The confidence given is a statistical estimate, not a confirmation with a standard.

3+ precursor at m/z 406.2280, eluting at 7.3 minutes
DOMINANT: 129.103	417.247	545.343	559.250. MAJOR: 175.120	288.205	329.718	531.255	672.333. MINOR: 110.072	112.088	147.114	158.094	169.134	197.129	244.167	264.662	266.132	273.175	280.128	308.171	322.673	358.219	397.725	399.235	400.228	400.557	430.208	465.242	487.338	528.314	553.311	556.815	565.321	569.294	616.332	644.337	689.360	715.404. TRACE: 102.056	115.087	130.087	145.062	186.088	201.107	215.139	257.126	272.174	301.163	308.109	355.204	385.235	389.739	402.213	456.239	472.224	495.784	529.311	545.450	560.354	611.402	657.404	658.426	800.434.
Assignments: 102.056 -> E immonium | 112.088 -> R-NH3 immonium | 145.062 -> b2 | 158.094 -> y1-NH3 | 175.120 -> y1 | 264.662 -> y4-NH3++ | 273.175 -> y4++ | 280.128 -> b5++ | 288.205 -> y2 | 301.163 -> b3 | 329.718 -> y5++ | 385.235 -> y6-H2O++ | 399.235 -> y3-H2O | 400.228 -> precursor-H2O+++ | 400.557 -> precursor-NH3+++ | 402.213 -> a4 | 417.247 -> y3 | 430.208 -> b4 | 456.239 -> b8-H2O++ | 465.242 -> b8++ | 528.314 -> y4-NH3 | 531.255 -> a5 | 545.343 -> y4 | 556.815 -> y9-NH3++ | 559.250 -> b5 | 565.321 -> y9++ | 644.337 -> a6 | 658.426 -> y5 | 672.333 -> b6 | 800.434 -> b7
Candidate peptides:
* SGREEIKEIR: 0.99
Modified residues: none
Chemical formula: C50H89N17O18
Theoretical neutral mass: 1215.6571 Da
Error: +4.1 ppm
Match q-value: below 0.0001

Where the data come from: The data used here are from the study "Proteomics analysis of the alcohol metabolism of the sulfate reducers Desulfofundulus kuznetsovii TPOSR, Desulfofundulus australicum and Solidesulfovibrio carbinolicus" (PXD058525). Experimental condition: material: cells; genotype: wild type; treatment: electron donor: ethanol; dose: 20 mM; medium: sulfate basal medium with cobalt and vitamin B12; time: mid-exponential phase. enzyme=trypsin. Mass spectrometer Orbitrap Exploris 480, fragmentation HCD.